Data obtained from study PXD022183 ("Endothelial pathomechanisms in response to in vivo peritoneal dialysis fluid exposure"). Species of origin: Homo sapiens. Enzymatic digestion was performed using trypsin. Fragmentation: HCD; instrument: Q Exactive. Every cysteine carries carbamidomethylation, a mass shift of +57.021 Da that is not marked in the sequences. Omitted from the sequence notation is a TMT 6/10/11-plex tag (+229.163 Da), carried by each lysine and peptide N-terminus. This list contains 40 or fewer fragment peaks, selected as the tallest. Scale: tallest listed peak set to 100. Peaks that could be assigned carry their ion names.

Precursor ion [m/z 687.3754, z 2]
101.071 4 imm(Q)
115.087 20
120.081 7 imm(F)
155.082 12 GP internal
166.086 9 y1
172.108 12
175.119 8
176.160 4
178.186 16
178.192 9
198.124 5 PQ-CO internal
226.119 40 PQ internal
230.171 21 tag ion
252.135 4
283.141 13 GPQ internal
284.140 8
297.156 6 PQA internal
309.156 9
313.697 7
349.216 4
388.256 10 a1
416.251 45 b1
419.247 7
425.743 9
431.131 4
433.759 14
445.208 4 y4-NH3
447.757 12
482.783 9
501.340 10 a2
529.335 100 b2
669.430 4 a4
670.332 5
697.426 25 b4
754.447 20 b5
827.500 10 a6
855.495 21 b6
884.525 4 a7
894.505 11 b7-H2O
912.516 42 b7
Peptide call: WLPAGTGPQAF
Probability correct: 99%
PTMs: only the fixed ones; Calculated monoisotopic mass: 1372.7342 Da; Mass error: +1.5 ppm; Intensity explained: 72%; Bonds covered: 7 of 10; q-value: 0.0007; Protein: Vasodilator-stimulated phosphoprotein (VASP, P50552); Protein's organism: Homo sapiens; Precursor neutral mass: 1372.736 Da; Termini: one end was not made by the enzyme; Order not shown by the fragments: P3-A4, P8-A10